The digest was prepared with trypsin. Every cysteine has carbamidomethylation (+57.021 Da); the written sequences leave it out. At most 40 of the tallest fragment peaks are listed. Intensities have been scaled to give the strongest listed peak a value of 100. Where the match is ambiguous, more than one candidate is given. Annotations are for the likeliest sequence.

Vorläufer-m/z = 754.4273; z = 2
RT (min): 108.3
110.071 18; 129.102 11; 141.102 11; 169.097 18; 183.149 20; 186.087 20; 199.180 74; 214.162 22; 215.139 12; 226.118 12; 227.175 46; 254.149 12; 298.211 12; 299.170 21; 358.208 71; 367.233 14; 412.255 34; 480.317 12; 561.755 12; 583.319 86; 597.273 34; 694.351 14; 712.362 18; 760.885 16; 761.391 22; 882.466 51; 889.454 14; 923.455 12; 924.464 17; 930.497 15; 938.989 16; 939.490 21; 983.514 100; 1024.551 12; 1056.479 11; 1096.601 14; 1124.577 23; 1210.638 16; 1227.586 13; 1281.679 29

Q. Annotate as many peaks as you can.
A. 358.21 = y3 | 583.32 = y5 | 712.36 = y6 | 882.47 = y8 | 983.51 = y9 | 1096.60 = y10 | 1210.64 = y11 | 1281.68 = y12 | 227.18 = b2 | 298.21 = b3 | 412.26 = b4 | 129.10 = y1-18 | 694.35 = y6-18 | 199.18 = a2 | 186.09 = int AN | 215.14 = int IT | 226.12 = int PQ | 299.17 = int IAN

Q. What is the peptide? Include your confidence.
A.
1. LIANITGIEPQPNK (0.99)

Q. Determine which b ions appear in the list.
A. b2, b3 and b4.

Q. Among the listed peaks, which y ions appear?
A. y3, y5, y6, y8, y9, y10, y11 and y12.

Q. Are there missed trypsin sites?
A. No site was missed.

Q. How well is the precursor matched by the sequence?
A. The mass error is -0.4 ppm, as the calculated m/z is 754.4276.